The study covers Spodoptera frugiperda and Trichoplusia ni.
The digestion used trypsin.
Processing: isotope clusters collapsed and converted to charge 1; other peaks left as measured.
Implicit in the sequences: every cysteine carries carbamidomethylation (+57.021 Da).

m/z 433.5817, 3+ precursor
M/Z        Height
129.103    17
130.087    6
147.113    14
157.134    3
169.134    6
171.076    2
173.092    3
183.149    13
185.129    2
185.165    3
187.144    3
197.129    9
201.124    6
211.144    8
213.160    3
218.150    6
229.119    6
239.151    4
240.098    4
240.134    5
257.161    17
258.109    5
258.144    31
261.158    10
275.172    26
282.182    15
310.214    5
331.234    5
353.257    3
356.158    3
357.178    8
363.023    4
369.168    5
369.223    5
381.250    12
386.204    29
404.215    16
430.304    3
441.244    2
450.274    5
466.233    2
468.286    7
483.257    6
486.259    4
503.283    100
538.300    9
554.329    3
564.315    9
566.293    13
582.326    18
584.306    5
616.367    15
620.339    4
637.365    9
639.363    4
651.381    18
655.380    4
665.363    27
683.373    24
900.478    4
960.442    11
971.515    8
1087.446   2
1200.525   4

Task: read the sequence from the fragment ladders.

The precursor ion (m/z 433.5817, charge 3+) has a neutral mass of 1297.723 Da.

y ladder, read from the C-terminal end, beginning with water plus a proton (19.018):
y1 147.113: +128.095 = K
y2 275.172: +128.059 = Q
y3 404.215: +129.043 = E
y4 503.283: +99.068 = V
y5 616.367: +113.084 = L/I
Taking the last y ion from MH+ leaves 682.36 = residues not identified by this step

In the b series, reading runs from the N-terminus and begins at a proton (1.007):
b2 197.129: +196.122 = a gap that could be P + V
b3 310.214: +113.085 = L/I
b4 381.250: +71.036 = A
b5 468.286: +87.036 = S
b6 582.326: +114.040 = N
b7 683.373: +101.047 = T

Reading, N- to C-terminus: <196.122>LASNTLVEQK (unresolved stretches are given as masses). Leu and Ile weigh the same, so both are written L.

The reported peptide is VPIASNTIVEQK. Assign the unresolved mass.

VP accounts for the 196.122 gap (calc. 196.121).
Its calculated mass is 1297.724 Da, and the precursor gives 1297.723.

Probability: 98%
Labelled peaks:
m/z 129.103: y1-H2O+
m/z 130.087: y1-NH3+
m/z 147.113: y1+
m/z 157.134: int. IA-CO
m/z 169.134: a2+
m/z 183.149: int. PI-CO
m/z 185.129: int. IA
m/z 185.165: int. IV-CO
m/z 197.129: b2+
m/z 201.124: int. VE-CO
m/z 211.144: int. PI
m/z 213.160: int. IV
m/z 229.119: int. VE
m/z 240.098: int. EQ-H2O
m/z 257.161: y2-H2O+
m/z 258.109: int. EQ
m/z 258.144: y2-NH3+
m/z 275.172: y2+
m/z 282.182: int. PIA
m/z 310.214: b3+
m/z 353.257: a4+
m/z 357.178: int. VEQ
m/z 381.250: b4+
m/z 386.204: y3-H2O+
m/z 404.215: y3+
m/z 450.274: b5-H2O+
m/z 468.286: b5+
m/z 483.257: int. PIASN
m/z 486.259: y4-NH3+
m/z 503.283: y4+
m/z 554.329: a6+
m/z 564.315: b6-H2O+
m/z 582.326: b6+
m/z 584.306: int. PIASNT
m/z 616.367: y5+
m/z 655.380: a7+
m/z 665.363: b7-H2O+
m/z 683.373: b7+
m/z 900.478: y8-H2O+
m/z 971.515: y9-H2O+